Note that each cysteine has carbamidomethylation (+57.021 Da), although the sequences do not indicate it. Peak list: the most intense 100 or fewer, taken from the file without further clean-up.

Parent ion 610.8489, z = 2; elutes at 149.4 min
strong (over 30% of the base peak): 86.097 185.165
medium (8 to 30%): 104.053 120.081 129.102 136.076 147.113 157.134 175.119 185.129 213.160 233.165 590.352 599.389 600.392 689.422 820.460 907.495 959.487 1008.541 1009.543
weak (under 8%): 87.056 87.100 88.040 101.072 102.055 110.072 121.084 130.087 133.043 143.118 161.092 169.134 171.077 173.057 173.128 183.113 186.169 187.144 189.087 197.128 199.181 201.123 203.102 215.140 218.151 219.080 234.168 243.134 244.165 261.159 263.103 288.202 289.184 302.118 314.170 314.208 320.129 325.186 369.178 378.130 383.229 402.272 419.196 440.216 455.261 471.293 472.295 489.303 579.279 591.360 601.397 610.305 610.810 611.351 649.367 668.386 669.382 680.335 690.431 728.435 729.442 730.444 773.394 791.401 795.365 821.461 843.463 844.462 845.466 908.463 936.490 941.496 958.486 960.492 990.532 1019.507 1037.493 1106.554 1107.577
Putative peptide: LVTSMVTSLAAK
Conf.: 99%
Mods: none | Formula: C53H97N13O17S | Monoisotopic mass: 1219.6846 Da | Intensity explained: 55% | Bond coverage: 10 of 11 | Protein match: Mucin-16 (MUC16, Q8WXI7) | Location: 10792-10803 | Protein's organism: Homo sapiens | Observed mass: 1219.683 Da
Interpreted peaks: immonium L/I at 86.10, immonium L/I 13C at 87.10, immonium M at 104.05, y1-H2O at 129.10, y1-NH3 at 130.09, y1 at 147.11, LA-CO internal at 157.13, TS-CO internal at 161.09, TS-H2O internal at 171.08, LA internal at 185.13, a2 at 185.17, a2 13C at 186.17, TS internal at 189.09, y2-NH3 at 201.12, b2 at 213.16, y2 at 218.15, SM internal at 219.08, y3 at 289.18, TSM-H2O internal at 302.12, b3 at 314.21, TSM internal at 320.13, b4-H2O at 383.23, y4 at 402.27, VTSM internal at 419.20, y5-H2O at 471.29, y5-H2O 13C at 472.30, y5 at 489.30, y6 at 590.35, y6 13C at 591.36, y7 at 689.42, y7 13C at 690.43, y8 at 820.46, y8 13C at 821.46, y9 at 907.50, y10-H2O at 990.53, y10 at 1008.54, y10 13C at 1009.54
Probable second peptide in the scan: IFDDEPTIIR/2 at m/z 609.82, with y1 at 175.12, b2 at 261.16, y2 at 288.20, y5 at 599.39, y6 at 728.44, y7 at 843.46, y8 at 958.49

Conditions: Source organism: Homo sapiens. The sample: material: high-grade serous ovarian tumour tissue; clinical group: high-grade serous ovarian cancer. Digestion: trypsin. Precursor fragmentation: HCD.